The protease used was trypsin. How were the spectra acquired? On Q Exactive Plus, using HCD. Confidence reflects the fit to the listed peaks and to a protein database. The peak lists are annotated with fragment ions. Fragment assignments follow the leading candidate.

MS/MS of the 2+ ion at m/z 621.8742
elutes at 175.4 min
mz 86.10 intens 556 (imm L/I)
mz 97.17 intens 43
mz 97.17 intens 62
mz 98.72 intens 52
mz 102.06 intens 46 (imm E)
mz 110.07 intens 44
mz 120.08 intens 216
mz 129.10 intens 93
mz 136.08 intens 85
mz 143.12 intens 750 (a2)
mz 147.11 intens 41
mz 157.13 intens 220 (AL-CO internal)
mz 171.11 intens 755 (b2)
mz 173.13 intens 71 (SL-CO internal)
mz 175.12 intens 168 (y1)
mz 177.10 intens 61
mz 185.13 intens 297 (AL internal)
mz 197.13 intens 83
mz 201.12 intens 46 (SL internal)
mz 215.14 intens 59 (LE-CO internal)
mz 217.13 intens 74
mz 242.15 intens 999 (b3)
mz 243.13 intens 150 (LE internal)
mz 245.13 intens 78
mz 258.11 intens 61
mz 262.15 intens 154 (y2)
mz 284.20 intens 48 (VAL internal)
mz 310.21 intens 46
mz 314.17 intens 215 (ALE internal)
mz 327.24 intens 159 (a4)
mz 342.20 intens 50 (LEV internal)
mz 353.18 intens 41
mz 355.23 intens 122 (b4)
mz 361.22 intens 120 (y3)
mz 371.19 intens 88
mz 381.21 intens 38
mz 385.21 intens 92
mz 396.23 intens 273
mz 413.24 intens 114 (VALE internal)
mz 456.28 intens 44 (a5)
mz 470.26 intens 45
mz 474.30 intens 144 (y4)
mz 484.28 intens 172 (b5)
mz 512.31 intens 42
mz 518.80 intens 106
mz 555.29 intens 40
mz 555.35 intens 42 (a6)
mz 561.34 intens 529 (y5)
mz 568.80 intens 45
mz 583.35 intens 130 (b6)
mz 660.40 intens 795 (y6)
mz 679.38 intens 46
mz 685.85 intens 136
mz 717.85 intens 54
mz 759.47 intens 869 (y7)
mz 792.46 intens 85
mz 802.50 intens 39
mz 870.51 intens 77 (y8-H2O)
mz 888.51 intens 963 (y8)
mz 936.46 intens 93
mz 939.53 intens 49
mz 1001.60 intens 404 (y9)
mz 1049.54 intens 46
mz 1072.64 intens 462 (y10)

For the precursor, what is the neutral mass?
1241.734 Da; that is (m/z − 1.00728) times 2.

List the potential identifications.
AVALEVVSLVSR, very high, 99%

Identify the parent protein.
Receptor mediated endocytosis 8, isoform A (Rme-8, A1Z7S0), residues 1959 to 1970 (shared; other genes: 1).

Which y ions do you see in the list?
y1, y2, y3, y4, y5, y6, y7, y8, y9 and y10.

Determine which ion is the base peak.
The ion at m/z 242.15 is b3, corresponding to the first 3 residues (AVA), charge 1+.

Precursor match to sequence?
Theory gives m/z 621.8744; the error is then -0.4 ppm.